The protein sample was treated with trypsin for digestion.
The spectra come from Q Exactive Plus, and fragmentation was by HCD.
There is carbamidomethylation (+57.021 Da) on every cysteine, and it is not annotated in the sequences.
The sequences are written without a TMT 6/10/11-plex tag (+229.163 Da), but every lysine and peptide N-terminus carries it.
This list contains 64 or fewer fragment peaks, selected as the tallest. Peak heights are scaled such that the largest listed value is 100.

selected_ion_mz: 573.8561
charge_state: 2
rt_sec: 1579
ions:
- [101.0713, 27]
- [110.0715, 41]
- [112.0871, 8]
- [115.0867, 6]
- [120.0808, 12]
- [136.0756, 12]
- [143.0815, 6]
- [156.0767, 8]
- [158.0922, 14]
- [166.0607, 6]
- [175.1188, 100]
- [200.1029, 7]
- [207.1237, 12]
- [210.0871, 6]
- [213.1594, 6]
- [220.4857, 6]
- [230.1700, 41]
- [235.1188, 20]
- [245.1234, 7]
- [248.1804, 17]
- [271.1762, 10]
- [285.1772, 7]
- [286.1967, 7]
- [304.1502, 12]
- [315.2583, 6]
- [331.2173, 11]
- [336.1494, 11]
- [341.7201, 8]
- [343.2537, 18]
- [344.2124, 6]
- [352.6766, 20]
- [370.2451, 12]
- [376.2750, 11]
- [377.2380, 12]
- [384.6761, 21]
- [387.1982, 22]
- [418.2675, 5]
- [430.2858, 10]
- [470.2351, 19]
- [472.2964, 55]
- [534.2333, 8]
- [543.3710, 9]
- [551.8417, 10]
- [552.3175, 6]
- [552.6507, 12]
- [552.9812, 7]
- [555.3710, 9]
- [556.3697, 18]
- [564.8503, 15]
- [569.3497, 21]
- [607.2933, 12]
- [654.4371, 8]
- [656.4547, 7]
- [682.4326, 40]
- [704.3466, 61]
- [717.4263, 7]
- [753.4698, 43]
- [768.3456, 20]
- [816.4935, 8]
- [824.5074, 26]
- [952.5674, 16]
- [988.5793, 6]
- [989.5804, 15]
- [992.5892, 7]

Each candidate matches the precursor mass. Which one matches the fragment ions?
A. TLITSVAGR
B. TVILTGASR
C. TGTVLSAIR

B, which is TVILTGASR. Per candidate, the matched b and y ions number 3 for A, 7 for B and 3 for C.

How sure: 0.99
Peak labels:
175.1188 → y1
717.4263 → y7
816.4935 → y8
331.2173 → b1
430.2858 → b2
543.3710 → b3
656.4547 → b4
158.0922 → y1-NH3
245.1234 → y2-NH3
564.8503 → p-H2O++
112.0871 → immonium R-NH3
230.1700 → whole tag
Apparently also in the isolation window: LEPLAAQPHM(+15.99)PDR, charge 3, m/z 573.97; its peaks: y3 387.1982, b2 472.2964, y4 534.2333, b3 569.3497, b4 682.4326, b5 753.4698, y6 768.3456, b6 824.5074, b7 952.5674